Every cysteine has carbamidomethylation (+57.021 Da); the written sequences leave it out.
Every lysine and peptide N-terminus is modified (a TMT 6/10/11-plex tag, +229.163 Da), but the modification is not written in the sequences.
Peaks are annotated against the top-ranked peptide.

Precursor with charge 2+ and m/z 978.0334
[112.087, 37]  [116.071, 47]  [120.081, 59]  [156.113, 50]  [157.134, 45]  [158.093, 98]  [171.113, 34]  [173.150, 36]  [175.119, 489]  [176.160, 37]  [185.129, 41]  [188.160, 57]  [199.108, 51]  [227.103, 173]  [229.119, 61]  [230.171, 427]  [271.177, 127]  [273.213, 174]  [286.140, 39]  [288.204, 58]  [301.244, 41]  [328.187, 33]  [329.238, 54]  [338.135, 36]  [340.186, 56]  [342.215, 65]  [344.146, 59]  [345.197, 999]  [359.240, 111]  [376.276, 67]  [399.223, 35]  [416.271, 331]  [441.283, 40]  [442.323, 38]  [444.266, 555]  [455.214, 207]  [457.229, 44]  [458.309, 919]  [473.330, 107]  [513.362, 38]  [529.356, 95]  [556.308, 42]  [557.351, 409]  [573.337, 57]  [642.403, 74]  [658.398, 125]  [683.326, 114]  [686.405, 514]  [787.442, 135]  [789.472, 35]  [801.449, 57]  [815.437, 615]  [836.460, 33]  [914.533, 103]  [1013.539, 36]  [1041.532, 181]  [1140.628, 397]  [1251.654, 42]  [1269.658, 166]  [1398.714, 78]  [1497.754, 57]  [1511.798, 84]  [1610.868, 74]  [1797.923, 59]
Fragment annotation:
| m/z | ion |
|---|---|
| 175.119 | y1 +R |
| 288.204 | y2 +L |
| 359.240 | y3 +A |
| 458.309 | y4 +V |
| 573.337 | y5 +D |
| 801.449 | y7 +DL |
| 914.533 | y8 +I |
| 1140.628 | y10 +PE |
| 1398.714 | y12 +EE |
| 1511.798 | y13 +L |
| 1610.868 | y14 +V |
| 345.197 | b1 +D |
| 444.266 | b2 +V |
| 557.351 | b3 +L |
| 815.437 | b5 +EE |
| 1041.532 | b7 +PE |
| 1497.754 | b11 |
| 158.093 | y1-NH3 |
| 271.177 | y2-NH3 |
| 342.215 | y3-NH3 |
| 441.283 | y4-NH3 |
| 556.308 | y5-NH3 |
| 416.271 | a2 |
| 529.356 | a3 |
| 787.442 | a5 |
| 1013.539 | a7 |
| 157.134 | int AL-CO |
| 171.113 | int VA |
| 185.129 | int AL |
| 199.108 | int EP-CO |
| 227.103 | int EP |
| 229.119 | int ID |
| 286.140 | int DVA |
| 328.187 | int LDV |
| 340.186 | int PEI |
| 344.146 | int DLD |
| 399.223 | int LDVA |
| 455.214 | int PEID |
| 457.229 | int IDLD |
| 683.326 | int PEIDLD |
| 112.087 | R-NH3 immonium |
| 230.171 | whole tag |
Candidates, best first:
* DVLEEPEIDLDVALR, 99%
Elemental formula: C83[13C]4H144N19[15N]O30
Theoretical neutral mass: 1954.0462 Da
Error: +3.1 ppm
Cleavages seen: 11 of 14
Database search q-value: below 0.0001
Protein match: Titin (Ttn, A2ASS6)
Organism: Mus musculus
Observed mass: 1954.052 Da
Order taken from the database: P6-E7, D9-L10

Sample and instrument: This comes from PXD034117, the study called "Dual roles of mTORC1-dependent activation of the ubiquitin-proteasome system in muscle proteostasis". Source species: Mus musculus. The sample: material: skeletal muscle. Digestion of the proteins employed trypsin. Instrument | Q Exactive HF.